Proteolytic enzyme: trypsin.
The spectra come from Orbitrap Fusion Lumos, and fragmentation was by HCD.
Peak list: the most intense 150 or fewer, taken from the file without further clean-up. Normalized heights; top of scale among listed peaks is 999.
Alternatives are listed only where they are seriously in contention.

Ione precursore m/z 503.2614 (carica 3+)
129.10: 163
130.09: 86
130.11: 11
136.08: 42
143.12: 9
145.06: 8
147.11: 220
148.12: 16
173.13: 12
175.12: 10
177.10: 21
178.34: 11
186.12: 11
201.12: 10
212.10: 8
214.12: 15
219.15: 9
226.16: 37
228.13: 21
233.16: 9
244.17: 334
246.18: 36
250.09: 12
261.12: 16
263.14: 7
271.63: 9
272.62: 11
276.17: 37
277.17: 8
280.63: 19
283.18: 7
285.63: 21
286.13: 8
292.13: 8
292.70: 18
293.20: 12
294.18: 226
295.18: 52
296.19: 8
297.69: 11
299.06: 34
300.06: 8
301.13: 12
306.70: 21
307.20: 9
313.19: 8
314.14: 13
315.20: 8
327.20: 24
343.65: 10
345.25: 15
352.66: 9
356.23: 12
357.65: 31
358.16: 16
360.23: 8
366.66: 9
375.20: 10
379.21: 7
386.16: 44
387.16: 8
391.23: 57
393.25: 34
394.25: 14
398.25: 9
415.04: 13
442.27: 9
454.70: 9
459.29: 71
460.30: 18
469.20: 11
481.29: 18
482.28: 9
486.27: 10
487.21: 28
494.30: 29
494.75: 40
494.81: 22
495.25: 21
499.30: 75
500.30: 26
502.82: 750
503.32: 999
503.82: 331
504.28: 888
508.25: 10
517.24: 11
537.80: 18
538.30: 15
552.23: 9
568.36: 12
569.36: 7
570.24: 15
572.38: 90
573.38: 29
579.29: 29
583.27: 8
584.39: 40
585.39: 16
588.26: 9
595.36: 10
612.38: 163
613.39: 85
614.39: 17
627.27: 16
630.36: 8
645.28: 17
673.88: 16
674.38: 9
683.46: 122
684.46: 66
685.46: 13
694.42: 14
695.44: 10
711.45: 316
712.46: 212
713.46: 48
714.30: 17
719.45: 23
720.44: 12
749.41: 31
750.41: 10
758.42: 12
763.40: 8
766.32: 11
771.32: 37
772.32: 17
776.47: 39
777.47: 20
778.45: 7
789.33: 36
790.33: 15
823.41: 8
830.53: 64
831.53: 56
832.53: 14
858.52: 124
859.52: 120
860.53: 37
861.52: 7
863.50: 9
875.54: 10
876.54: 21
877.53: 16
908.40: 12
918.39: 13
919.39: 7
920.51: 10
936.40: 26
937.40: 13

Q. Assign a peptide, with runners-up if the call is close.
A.
1. (pyro)-QHHTTGSGFINVVK: near certain

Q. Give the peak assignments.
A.
* 129.10 = y(1)-18
* 130.09 = y(1)-17
* 130.11 = y(1)-18 M+1
* 147.11 = y(1)
* 148.12 = y(1) M+1
* 173.13 = y(3)(2+)
* 246.18 = y(2)
* 285.63 = b(5)-18(2+)
* 286.13 = b(5)-18(2+) M+1
* 313.19 = internal-NVV
* 314.14 = b(6)-18(2+)
* 327.20 = internal-INV
* 345.25 = y(3)
* 357.65 = b(7)-18(2+)
* 358.16 = a(3)
* 360.23 = y(6)(2+)
* 366.66 = b(7)(2+)
* 375.20 = internal-FIN
* 386.16 = b(3)
* 387.16 = b(3) M+1
* 442.27 = y(4)-17
* 459.29 = y(4)
* 460.30 = y(4) M+1
* 469.20 = b(4)-18
* 487.21 = b(4)
* 570.24 = b(5)-18
* 572.38 = y(5)
* 573.38 = y(5) M+1
* 588.26 = b(5)
* 627.27 = b(6)-18
* 645.28 = b(6)
* 714.30 = b(7)-18
* 719.45 = y(6)
* 771.32 = b(8)-18
* 772.32 = b(8)-18 M+1
* 776.47 = y(7)
* 777.47 = y(7) M+1
* 789.33 = b(8)
* 790.33 = b(8) M+1
* 863.50 = y(8)
* 908.40 = a(9)
* 918.39 = b(9)-18
* 919.39 = b(9)-18 M+1
* 920.51 = y(9)
* 936.40 = b(9)
* 937.40 = b(9) M+1
Probable co-eluting peptide: RLQTIVFK, charge 2, m/z 502.82; its peaks: y(2) 294.18, y(3) 393.25, b(3) 398.25, b(4) 499.30, b(5) 612.38, b(6) 711.45, b(7) 858.52